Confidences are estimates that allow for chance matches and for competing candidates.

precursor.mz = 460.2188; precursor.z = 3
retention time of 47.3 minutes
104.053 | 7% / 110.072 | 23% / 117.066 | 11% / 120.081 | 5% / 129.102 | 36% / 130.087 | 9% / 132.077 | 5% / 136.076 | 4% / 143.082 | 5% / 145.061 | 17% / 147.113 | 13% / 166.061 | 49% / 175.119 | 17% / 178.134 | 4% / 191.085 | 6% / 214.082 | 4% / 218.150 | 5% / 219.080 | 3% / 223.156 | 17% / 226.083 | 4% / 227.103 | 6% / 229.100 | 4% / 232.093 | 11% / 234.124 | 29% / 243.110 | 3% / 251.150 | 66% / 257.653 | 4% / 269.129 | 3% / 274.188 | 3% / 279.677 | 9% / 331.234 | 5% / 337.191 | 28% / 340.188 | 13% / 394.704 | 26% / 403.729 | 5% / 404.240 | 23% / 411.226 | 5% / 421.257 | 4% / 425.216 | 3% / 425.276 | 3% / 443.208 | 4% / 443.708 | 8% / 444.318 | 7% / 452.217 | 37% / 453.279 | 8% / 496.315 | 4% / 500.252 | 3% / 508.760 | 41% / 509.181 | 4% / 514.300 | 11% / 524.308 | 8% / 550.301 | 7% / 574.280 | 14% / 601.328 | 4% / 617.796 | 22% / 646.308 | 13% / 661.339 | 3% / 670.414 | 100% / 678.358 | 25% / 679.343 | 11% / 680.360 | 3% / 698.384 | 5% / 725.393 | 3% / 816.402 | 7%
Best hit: SGSMLN[Deamidated]DDRLNR
Est. probability: 99%
Precursor error: +2.8 ppm
Share of listed intensity explained: 31%
Bonds covered: 9 of 11
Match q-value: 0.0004
Order not shown by the fragments: R9-N11
Peak identities:
508.76: y8++
452.22: y7++
337.19: y5++
394.70: y6++
617.80: y10++
145.06: b2+
175.12: y1+
574.28: y9++
646.31: y11++
117.07: a2+
232.09: b3+
279.68: y4++
443.71: y7-NH3++
104.05: immonium M
214.08: b3-H2O+
500.25: y8-NH3++

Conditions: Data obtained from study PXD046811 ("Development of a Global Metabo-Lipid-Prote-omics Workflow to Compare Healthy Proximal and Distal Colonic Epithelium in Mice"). Sample source (organism): Mus musculus. Conditions of this sample: genotype: wild type; health: healthy. The protease here was trypsin. Which instrument and fragmentation? Q Exactive HF-X and HCD.